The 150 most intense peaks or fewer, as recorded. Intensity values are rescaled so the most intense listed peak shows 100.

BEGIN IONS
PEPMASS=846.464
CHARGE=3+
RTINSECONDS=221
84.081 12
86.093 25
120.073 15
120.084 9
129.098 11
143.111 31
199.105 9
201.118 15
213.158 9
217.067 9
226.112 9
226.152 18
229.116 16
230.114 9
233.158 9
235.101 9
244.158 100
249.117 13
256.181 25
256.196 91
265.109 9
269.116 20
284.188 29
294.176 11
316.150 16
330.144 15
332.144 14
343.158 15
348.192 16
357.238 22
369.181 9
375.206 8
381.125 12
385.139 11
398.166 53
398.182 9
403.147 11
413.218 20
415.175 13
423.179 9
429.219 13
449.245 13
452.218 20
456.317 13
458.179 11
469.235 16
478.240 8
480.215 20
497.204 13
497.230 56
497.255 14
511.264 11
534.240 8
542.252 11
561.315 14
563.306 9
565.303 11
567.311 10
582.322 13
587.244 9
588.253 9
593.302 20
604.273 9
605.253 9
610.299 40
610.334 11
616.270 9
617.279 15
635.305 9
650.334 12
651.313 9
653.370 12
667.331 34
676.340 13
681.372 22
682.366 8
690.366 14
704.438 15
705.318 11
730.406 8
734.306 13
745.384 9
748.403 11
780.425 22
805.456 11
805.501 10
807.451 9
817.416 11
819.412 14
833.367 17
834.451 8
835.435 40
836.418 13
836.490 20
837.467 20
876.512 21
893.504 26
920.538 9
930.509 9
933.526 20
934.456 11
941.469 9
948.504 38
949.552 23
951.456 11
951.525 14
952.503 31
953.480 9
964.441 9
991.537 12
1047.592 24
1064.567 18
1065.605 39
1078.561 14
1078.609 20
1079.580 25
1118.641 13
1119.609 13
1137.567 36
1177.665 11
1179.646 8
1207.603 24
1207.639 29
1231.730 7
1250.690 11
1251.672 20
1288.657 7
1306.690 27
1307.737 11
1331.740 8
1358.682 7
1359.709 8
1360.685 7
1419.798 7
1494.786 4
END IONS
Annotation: y2 244.158 | y3 357.238 | y4 456.317 | y6 704.438 | y7 805.501 | y8 876.512 | y9 991.537 | y10 1078.561 | y11 1207.603 | y12 1306.690 | y13 1419.798 | b2 284.188 | b6 681.372 | b7 780.425 | b8 893.504 | b10 1047.592 | b11 1118.641 | b12 1231.730 | y1-H2O 129.098 | y2-H2O 226.152 | y12-H2O 1288.657 | y18-NH3^2 920.538 | b9-NH3 933.526 | a2 256.196 | internal-VES 316.150 | internal-NEV 343.158 | internal-TFV 348.192 | internal-PGNE 398.166 | internal-ESDA 403.147 | internal-PGNEV 497.230 | immonium K-NH3 84.081 | b6 isotope 682.366
Ranked matches:
#1 [+57.0215]-LLPGNEVIGPAIVESDATTFVIPK - likely
Neutral mass: 2536.370 Da

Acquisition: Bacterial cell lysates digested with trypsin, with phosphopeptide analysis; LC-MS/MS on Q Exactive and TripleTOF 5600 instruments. The protease used was trypsin.